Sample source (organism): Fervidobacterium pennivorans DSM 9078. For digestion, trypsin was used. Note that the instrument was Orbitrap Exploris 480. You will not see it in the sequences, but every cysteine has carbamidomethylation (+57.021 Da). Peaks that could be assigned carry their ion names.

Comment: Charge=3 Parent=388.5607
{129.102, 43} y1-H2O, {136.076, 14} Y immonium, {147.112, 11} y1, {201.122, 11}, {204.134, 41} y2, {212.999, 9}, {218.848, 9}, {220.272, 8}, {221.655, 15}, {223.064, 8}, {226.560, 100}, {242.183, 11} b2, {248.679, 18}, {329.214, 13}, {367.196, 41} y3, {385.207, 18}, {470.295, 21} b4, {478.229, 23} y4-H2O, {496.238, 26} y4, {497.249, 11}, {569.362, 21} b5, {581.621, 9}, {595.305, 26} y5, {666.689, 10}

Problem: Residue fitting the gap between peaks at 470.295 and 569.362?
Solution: The difference is 99.067, which corresponds to valine (V), residue mass 99.068.

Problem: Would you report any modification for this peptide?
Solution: Modifications to report: none.

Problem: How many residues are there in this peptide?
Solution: 10 residues.

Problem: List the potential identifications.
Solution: LKEVVVEYGK - 0.99

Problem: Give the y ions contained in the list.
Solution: y1, y2, y3, y4 and y5.